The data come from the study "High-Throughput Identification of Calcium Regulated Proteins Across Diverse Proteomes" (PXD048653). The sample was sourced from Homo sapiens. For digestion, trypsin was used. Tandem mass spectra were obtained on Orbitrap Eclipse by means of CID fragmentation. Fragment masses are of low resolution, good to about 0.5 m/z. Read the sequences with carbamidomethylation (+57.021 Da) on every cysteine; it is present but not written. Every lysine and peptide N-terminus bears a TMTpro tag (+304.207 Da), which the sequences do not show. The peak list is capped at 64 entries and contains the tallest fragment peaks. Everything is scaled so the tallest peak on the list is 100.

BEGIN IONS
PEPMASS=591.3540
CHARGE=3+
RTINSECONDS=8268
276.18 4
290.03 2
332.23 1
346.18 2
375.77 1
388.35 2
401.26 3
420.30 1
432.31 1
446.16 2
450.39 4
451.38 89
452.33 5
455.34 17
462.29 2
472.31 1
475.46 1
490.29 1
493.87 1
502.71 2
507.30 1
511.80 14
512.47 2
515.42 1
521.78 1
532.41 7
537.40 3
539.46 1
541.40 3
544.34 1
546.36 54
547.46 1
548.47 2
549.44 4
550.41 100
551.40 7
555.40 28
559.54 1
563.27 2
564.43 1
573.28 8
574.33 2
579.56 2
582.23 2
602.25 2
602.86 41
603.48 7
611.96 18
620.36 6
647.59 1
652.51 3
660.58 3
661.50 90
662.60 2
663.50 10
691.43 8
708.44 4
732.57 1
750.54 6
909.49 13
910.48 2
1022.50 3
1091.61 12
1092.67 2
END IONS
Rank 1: DSLAW(+31.99)LSLVK (confidence 90%)
Mods: dioxidation on W5 | Molecular formula: C69[13C]14H136N14[15N]4O23 | Error: +1.4 ppm | Matched intensity: 85% | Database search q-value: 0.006 | Observed mass: 1771.040 Da
Assignments: 451.38: y1; 452.33: y1 13C; 455.34: b5^2+; 511.80: b6^2+; 541.40: y6^2+; 546.36: b7-H2O^2+; 550.41: y2; 551.40: y2 13C; 555.40: b7^2+; 602.86: b8-H2O^2+; 611.96: b8^2+; 620.36: b3; 652.51: b9-H2O^2+; 661.50: b9^2+; 663.50: y3; 691.43: b4; 750.54: y4; 909.49: b5; 910.48: b5 13C; 1022.50: b6; 1091.61: b7-H2O; 1092.67: b7-H2O 13C